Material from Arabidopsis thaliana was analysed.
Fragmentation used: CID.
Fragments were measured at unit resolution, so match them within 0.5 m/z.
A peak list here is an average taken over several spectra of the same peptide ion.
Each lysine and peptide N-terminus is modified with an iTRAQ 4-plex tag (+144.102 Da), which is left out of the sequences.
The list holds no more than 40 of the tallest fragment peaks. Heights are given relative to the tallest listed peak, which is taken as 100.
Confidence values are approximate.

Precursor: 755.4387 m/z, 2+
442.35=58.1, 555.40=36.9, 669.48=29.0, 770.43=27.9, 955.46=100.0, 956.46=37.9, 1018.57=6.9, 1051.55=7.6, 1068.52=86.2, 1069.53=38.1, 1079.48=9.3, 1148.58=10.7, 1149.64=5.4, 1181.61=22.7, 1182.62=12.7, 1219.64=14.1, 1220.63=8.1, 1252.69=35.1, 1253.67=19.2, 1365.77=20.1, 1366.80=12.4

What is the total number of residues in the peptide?
Residues: 11.

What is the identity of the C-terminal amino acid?
Lysine (K).

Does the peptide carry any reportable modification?
Negative.

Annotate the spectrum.
770.43 (y5) | 955.46 (y7 +NA) | 1068.52 (y8 +L) | 1181.61 (y9 +I) | 1252.69 (y10 +A) | 442.35 (b3 +IAI) | 555.40 (b4 +L) | 669.48 (b5 +N) | 1148.58 (b9) | 1219.64 (b10 +A) | 1051.55 (y8-NH3) | 956.46 (y7 13C) | 1069.53 (y8 13C) | 1149.64 (b9 13C) | 1182.62 (y9 13C) | 1220.63 (b10 13C) | 1253.67 (y10 13C)

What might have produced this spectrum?
1) IAILNANYMAK - 99%

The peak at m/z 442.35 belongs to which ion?
The identity of the m/z 442.35 peak is b3: the first 3 residues (IAI), charge 1+.